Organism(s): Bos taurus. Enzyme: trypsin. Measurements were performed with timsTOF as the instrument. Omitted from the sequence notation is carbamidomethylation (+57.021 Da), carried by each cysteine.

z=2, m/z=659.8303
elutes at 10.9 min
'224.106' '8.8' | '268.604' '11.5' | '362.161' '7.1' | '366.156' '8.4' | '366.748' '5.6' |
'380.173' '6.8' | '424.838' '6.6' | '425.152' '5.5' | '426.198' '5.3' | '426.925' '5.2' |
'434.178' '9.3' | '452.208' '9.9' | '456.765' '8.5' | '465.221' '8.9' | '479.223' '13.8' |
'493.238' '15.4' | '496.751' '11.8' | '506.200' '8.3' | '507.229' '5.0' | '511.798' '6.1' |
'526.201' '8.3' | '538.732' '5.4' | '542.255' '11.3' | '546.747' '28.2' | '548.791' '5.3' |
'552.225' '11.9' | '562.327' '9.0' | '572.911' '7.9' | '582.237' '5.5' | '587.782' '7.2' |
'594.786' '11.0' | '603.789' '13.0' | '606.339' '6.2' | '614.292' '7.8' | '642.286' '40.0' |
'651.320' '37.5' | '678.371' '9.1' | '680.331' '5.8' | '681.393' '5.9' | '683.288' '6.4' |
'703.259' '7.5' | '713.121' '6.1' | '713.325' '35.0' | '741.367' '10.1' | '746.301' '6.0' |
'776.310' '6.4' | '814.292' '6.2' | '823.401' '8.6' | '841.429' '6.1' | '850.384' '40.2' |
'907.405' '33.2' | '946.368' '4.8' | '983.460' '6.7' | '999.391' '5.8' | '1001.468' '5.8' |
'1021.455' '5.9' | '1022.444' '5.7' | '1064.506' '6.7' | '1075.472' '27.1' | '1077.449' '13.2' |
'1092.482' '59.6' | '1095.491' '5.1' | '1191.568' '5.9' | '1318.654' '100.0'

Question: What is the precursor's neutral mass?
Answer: 1317.646 Da, found by subtracting 1.00728 from the m/z and multiplying the difference by 2.

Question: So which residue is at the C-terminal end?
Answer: That is lysine (K).

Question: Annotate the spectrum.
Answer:
479.223 → y4
642.286 → y5 +Y
713.325 → y6 +A
850.384 → y7 +H
907.405 → y8 +G
1021.455 → y9 +N
1092.482 → y10 +A
546.747 → y10^2
606.339 → b6
1075.472 → y10-NH3
823.401 → b8-NH3
542.255 → b10-H2O^2
651.320 → p-NH3^2
1318.654 → p

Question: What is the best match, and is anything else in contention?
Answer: LIANGHAYCTAK
Reliability: 99%
Runners-up: none in contention